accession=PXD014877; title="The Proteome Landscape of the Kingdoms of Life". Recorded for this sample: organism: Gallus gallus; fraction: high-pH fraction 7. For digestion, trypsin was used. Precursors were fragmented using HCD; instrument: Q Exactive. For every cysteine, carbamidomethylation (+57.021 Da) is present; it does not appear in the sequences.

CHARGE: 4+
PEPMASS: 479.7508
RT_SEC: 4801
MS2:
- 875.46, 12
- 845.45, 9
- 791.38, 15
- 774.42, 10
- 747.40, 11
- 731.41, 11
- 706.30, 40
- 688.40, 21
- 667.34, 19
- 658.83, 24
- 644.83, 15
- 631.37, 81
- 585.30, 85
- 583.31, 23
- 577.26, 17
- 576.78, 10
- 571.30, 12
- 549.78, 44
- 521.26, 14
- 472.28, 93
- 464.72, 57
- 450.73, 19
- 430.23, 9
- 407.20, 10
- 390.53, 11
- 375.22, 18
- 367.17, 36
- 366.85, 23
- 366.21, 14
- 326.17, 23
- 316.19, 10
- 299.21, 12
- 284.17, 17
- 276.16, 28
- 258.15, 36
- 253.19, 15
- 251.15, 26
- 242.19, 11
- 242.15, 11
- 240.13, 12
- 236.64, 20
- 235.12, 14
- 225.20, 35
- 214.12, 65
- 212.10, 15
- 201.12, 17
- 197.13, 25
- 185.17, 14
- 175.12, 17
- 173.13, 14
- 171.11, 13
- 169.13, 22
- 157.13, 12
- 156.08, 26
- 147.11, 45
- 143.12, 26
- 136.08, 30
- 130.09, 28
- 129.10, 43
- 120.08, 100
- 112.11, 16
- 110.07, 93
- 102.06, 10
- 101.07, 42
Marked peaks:
y1: 147.11
y2: 276.16
y3: 375.22
y4: 472.28
y4++: 236.64
y8: 875.46
b2: 212.10
b7: 791.38
b8++: 464.72
b9++: 521.26
b10++: 549.78
b10+++: 366.85
b11++: 585.30
b11+++: 390.53
b12++: 658.83
y1-H2O: 129.10
y1-NH3: 130.09
y2-H2O: 258.15
y5-NH3: 583.31
b11-NH3++: 576.78
int. LG-CO: 143.12
int. PV-CO: 169.13
int. LG: 171.11
int. TV-CO: 173.13
int. PV: 197.13
int. TV: 201.12
int. LGA: 242.15
int. HL: 251.15
int. PVE: 326.17
imm. Q: 101.07
imm. E: 102.06
imm. H: 110.07
imm. F: 120.08
Peptide: PNQHNTVHLGAFQPVEK
Certainty: firm, 99%
Modified residues: none | Molecular formula: C85H130N26O25 | Theoretical neutral mass: 1914.9700 Da | Precursor error: +2.1 ppm | Bond coverage: 11 of 16 | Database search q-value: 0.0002 | Protein's organism: Gallus gallus